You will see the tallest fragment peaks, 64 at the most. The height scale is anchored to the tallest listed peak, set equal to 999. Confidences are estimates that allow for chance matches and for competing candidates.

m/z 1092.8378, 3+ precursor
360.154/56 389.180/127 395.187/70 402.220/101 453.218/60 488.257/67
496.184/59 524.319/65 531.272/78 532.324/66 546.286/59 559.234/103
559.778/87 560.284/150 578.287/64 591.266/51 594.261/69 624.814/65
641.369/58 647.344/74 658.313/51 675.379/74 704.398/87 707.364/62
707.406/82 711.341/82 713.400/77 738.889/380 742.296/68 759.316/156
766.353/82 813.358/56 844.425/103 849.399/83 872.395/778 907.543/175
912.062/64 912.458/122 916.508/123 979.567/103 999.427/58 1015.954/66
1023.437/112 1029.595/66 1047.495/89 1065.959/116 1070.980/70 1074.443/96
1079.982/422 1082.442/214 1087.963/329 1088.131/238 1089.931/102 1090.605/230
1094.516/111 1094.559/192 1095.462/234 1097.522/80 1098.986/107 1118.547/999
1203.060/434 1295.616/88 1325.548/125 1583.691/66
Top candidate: SDVEQEALPSETNKDDEGTLPSMENLSVNK (60%)
Explained peaks: 402.22 y7++; 1118.55 y10; 559.78 y10++; 1203.06 y22++; 559.23 b5; 759.32 b7; 872.40 b8; 1023.44 b19++; 1079.98 b20++; 742.30 b7-NH3; 813.36 b15-H2O++; 1070.98 b20-H2O++

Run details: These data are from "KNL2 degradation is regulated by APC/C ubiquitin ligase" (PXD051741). Sample organism: Arabidopsis thaliana. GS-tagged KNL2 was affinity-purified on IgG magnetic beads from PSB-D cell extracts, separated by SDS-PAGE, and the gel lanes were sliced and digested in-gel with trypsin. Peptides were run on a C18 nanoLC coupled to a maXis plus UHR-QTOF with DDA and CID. Sample conditions: extract: IgG bead affinity purification, in-gel tryptic digest. Digest: trypsin. The instrument in this experiment was maXis.